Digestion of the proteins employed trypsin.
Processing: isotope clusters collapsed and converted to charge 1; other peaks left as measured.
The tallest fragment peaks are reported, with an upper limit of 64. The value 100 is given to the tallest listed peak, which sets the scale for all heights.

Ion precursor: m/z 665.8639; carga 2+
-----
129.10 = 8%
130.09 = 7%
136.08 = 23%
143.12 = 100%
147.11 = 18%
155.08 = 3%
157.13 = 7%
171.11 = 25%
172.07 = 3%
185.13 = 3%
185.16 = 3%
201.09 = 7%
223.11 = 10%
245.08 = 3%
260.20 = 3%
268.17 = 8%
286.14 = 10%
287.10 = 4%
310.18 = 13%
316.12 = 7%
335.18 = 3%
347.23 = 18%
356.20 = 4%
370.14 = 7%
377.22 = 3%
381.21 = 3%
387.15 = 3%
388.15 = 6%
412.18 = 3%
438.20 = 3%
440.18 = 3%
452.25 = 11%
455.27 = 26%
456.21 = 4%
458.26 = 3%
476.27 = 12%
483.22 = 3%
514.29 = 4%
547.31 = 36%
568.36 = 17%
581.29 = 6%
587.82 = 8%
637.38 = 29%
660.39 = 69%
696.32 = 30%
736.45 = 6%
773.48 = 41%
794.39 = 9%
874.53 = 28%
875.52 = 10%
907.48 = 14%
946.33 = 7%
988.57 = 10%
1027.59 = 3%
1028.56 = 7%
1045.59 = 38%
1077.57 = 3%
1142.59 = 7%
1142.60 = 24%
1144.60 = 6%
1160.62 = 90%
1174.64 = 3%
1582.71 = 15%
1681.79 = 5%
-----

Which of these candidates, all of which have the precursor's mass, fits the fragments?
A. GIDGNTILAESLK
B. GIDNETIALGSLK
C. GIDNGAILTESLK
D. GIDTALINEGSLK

Answer: A
Matched b and y ions per candidate: 13 for A, 7 for B, 9 for C and 7 for D.

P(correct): 99%
Explained peaks: y1 = 147.11 | y2 = 260.20 | y3 = 347.23 | y4 = 476.27 | y5 = 547.31 | y6 = 660.39 | y7 = 773.48 | y8 = 874.53 | y9 = 988.57 | y10 = 1045.59 | y11 = 1160.62 | b2 = 171.11 | b3 = 286.14 | y1-18 = 129.10 | y1-17 = 130.09 | y4-18 = 458.26 | y10-18 = 1027.59 | y10-17 = 1028.56 | y10-18^2 = 514.29 | y11-18 = 1142.60 | b5-17 = 440.18 | a2 = 143.12 | internal LA-28 = 157.13 | internal GN = 172.07 | internal LA = 185.13 | internal AE = 201.09 | internal DGN = 287.10 | internal DGNT = 388.15